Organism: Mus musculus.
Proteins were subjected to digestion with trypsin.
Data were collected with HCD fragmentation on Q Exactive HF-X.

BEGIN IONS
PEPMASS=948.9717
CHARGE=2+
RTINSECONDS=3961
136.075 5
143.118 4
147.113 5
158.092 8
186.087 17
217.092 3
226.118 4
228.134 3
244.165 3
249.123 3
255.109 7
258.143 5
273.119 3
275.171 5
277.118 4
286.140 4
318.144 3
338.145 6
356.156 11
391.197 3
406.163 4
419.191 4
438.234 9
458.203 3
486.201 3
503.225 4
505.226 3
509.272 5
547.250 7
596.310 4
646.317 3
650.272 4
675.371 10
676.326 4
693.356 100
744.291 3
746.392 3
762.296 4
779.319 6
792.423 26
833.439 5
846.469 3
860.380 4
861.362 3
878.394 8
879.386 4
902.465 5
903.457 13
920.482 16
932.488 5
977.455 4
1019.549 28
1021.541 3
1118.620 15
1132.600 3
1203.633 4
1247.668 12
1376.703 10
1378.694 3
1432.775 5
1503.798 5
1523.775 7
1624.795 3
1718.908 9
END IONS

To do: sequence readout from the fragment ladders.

Precursor neutral mass is 1895.929 Da (m/z 948.9717, charge state 2+).

y ladder (C-terminus first), start = water + proton (19.018):
y1 147.113: +128.095 = K
y2 275.171: +128.058 = Q
y3 438.234: +163.063 = Y
y4 509.272: +71.038 = A
y6 693.356: +184.084 = a gap (could be P + S, in either order)
y7 792.423: +99.067 = V
y8 920.482: +128.059 = Q
y9 1019.549: +99.067 = V
y10 1118.620: +99.071 = V
y11 1247.668: +129.048 = E
y12 1376.703: +129.035 = E
y13 1523.775: +147.072 = F
Remaining mass between the last y ion and MH+: 373.16 = residues left unassigned

The b series is read from the N-terminus and starts from a proton (1.007):
b2 186.087: +185.080 = a gap (could be A + N, or G + Q, in either order)
b3 273.119: +87.032 = S
b(n) 650.272: +377.153 = residues left unassigned
b(n) 779.319: +129.047 = E
b(n) 878.394: +99.075 = V
b(n) 977.455: +99.061 = V

b 273.119 plus y 1523.775 differs from the neutral mass plus two protons by 101.05 = T

Sequence with mass gaps: (185.080 Da)STFEEVVQV(184.084 Da)AYQK.

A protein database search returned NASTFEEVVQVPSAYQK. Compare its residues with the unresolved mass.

NA accounts for the 185.080 gap (calc. 185.080).
PS accounts for the 184.084 gap (calc. 184.085).
Total: 1895.927 Da calculated, 1895.929 Da from the precursor.

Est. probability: 0.99
Fragment ions: 136.075 imm. Y, 147.113 y1, 158.092 a2, 186.087 b2, 228.134 int VQ, 249.123 int TF, 255.109 b3-H2O, 258.143 y2-NH3, 273.119 b3, 275.171 y2, 277.118 int FE, 356.156 b4-H2O, 406.163 int FEE, 419.191 int PSAY, 438.234 y3, 503.225 b5-H2O, 505.226 int FEEV, 509.272 y4, 547.250 int PSAYQ, 650.272 b6, 676.326 y6-NH3, 693.356 y6, 762.296 b7-NH3, 779.319 b7, 792.423 y7, 860.380 b8-H2O, 861.362 b8-NH3, 878.394 b8, 902.465 y8-H2O, 903.457 y8-NH3, 920.482 y8, 977.455 b9, 1019.549 y9, 1118.620 y10, 1247.668 y11, 1376.703 y12, 1523.775 y13